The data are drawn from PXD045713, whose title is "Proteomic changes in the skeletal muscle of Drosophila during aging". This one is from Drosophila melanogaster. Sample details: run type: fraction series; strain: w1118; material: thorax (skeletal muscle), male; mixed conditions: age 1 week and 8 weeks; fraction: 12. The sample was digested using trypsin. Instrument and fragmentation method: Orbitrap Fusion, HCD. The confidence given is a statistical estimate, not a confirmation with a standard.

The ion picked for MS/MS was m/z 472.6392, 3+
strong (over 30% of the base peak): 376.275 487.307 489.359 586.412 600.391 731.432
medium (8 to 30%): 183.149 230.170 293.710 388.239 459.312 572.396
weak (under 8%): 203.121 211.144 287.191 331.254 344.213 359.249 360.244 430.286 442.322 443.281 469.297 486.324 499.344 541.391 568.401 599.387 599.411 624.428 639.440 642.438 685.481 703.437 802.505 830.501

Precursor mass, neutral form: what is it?
Neutral mass = 3 × (m/z − 1.00728) = 1414.896 Da.

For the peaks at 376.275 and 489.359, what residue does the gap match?
The gap amounts to 113.084; the matching residue is leucine or isoleucine (L/I) at residue mass 113.084.

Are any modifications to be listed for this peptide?
The answer is yes: a TMT 6/10/11-plex tag on the N-terminus and a TMT 6/10/11-plex tag on K9.

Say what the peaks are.
b4 (600.391); y3 (586.412); b3 (487.307); y1 (376.275); y2 (489.359); b5 (731.432); b2 (388.239); a3 (459.312); tag ion (230.170); y3^2 (293.710); a4 (572.396); int PL-28 (183.149); a5 (703.437); a2 (360.244); b1 (287.191); y4 (685.481); b6 (830.501); b3-18 (469.297); int PL (211.144); y3-18 (568.401); a6 (802.505); y1-17 (359.249)

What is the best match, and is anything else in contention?
(tmt)-GTVIMVPLK(tmt)
Estimated probability: 0.99

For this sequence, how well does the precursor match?
From the calculated m/z, 472.6402, an error of -2.1 ppm follows.

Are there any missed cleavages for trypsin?
None were missed.